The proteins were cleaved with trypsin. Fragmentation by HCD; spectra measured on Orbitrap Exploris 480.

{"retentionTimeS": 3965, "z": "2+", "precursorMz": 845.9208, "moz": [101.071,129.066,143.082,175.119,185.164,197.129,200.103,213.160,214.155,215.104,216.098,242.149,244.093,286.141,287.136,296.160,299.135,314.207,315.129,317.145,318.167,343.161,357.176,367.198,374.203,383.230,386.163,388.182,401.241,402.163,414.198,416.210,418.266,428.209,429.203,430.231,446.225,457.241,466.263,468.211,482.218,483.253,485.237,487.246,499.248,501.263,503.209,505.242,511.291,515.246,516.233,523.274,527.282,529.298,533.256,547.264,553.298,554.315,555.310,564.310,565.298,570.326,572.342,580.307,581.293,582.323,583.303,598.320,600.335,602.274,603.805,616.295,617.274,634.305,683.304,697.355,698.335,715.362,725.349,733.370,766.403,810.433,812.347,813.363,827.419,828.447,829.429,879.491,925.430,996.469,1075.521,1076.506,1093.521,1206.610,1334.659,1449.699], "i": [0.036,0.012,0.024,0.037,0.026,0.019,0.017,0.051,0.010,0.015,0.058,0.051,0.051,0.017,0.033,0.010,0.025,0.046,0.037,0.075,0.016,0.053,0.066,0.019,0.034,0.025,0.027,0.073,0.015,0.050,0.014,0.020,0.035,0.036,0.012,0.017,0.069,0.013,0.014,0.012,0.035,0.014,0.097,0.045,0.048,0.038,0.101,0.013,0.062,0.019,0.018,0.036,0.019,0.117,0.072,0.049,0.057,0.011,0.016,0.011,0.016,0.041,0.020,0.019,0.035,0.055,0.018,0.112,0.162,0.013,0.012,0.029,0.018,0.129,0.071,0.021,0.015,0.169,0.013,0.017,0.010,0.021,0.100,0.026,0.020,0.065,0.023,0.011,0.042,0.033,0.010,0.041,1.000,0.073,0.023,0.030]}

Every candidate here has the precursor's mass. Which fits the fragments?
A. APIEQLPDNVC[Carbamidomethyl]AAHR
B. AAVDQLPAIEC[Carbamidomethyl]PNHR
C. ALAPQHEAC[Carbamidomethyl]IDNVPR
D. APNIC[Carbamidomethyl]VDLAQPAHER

B, that is, AAVDQLPAIEC[Carbamidomethyl]PNHR. Compare the matched b and y ions: 2 for A, 20 for B, 1 for C and 1 for D.

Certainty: 99%
Interpreted peaks:
m/z 101.071: Imm-Q
m/z 143.082: b2
m/z 175.119: y1
m/z 214.155: a3
m/z 215.104: internal-VD
m/z 216.098: internal-DQ-CO
m/z 242.149: b3
m/z 244.093: internal-DQ
m/z 286.141: internal-AVD
m/z 343.161: internal-VDQ
m/z 357.176: b4
m/z 414.198: internal-AVDQ
m/z 457.241: a5
m/z 468.211: b5-NH3
m/z 485.237: b5
m/z 523.274: y4
m/z 547.264: y9++
m/z 570.326: a6
m/z 580.307: b6-H2O
m/z 581.293: b6-NH3
m/z 598.320: b6
m/z 603.805: y10++
m/z 683.304: y5
m/z 725.349: y12++
m/z 766.403: b8
m/z 812.347: y6
m/z 879.491: b9
m/z 925.430: y7
m/z 996.469: y8
m/z 1093.521: y9
m/z 1206.610: y10
m/z 1334.659: y11
m/z 1449.699: y12